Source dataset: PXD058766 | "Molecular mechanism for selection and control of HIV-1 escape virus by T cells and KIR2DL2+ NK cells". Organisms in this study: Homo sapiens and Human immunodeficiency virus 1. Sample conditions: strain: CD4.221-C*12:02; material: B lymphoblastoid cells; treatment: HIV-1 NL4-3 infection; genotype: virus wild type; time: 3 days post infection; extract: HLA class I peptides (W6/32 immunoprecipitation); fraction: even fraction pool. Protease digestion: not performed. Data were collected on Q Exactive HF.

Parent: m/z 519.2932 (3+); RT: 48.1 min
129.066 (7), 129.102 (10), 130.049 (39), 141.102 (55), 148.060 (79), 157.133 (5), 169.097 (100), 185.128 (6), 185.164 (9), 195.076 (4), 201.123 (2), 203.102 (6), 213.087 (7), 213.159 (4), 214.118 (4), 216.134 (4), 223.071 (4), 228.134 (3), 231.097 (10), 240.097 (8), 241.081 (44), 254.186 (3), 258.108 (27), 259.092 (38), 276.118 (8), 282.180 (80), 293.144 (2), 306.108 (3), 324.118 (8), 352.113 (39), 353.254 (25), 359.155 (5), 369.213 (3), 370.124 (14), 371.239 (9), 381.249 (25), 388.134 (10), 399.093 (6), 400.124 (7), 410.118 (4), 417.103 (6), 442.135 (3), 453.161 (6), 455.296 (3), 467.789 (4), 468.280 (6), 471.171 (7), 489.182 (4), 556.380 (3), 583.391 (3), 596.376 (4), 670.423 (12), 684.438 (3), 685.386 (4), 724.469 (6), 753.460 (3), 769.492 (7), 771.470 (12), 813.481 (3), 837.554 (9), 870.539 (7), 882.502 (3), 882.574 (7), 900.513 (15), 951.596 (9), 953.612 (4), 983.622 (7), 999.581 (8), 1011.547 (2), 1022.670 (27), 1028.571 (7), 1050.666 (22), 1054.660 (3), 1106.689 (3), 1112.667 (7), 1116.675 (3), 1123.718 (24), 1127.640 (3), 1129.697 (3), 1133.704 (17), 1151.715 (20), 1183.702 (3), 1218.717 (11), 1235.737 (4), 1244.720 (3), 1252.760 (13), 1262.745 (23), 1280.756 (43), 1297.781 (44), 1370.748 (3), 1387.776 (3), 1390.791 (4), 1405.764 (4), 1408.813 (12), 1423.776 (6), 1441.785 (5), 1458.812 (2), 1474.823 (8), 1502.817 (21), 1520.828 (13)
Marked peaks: y1 +E at 148.06, y2 +Q at 276.12, y12 at 1387.78, y13 +A at 1458.81, b2 +PA at 169.10, b3 +L at 282.18, b4 +V at 381.25, b5 +S at 468.28, b6 +K at 596.38, b7 +K at 724.47, b8 +L at 837.55, b9 +N at 951.60, b10 +V at 1050.67, b11 +T at 1151.72, b12 +E at 1280.76, b13 +Q at 1408.81, y1-H2O at 130.05, y2-H2O at 258.11, y2-NH3 at 259.09, y3-NH3 at 388.13, y4-NH3 at 489.18, y12-NH3 at 1370.75, y12-H2O^2+ at 685.39, y13-NH3 at 1441.79, b9-NH3^2+ at 467.79, b11-H2O at 1133.70, b12-H2O at 1262.75, b13-H2O at 1390.79, a2 at 141.10, a3 at 254.19, a4 at 353.25, a10 at 1022.67, a11 at 1123.72, a12 at 1252.76, internal AL-CO at 157.13, internal AL at 185.13, internal LV-CO at 185.16, internal VT at 201.12, internal TE-CO at 203.10, internal TE-H2O at 213.09, internal LV at 213.16, internal NV at 214.12, internal SK at 216.13, internal LN at 228.13, internal TE at 231.10, internal TEQ at 359.16, internal KLNV at 455.30
Suggested sequence: PALVSKKLNVTEQE (prob. 99%)
Modifications: none | Elemental formula: C68H118N18O23 | Calculated monoisotopic mass: 1554.8617 Da | Mass error: -2.5 ppm | Bond coverage: 13 of 13 | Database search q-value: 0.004 | Organism: Homo sapiens